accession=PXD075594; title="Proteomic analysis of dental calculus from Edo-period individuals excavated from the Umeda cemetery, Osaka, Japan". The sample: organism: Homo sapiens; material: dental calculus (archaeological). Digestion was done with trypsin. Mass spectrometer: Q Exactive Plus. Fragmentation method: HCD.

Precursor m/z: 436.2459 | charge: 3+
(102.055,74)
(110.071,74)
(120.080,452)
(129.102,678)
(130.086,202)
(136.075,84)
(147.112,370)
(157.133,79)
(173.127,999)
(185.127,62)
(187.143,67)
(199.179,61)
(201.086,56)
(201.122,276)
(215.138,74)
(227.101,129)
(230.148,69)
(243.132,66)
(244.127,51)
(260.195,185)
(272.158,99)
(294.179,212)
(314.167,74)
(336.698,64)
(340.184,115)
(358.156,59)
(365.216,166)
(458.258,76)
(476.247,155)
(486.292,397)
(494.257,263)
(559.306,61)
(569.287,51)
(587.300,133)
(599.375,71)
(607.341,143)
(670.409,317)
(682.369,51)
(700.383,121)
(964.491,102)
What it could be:
1. LTKDELIEAFK	almost certain, 99%
Mods: none
Monoisotopic mass: 1305.7180 Da
Explained intensity: 52%
Neutral mass: 1305.716 Da
Matched peaks:
102.06 immonium E
120.08 immonium F
129.10 y1-H2O
130.09 y1-NH3
147.11 y1
187.14 a2
215.14 b2
294.18 y2
314.17 IEA internal
358.16 DEL internal
365.22 y3
458.26 b4
476.25 y4-H2O
494.26 y4
559.31 a5
569.29 b5-H2O
587.30 b5
607.34 y5
682.37 b6-H2O
700.38 b6
964.49 y8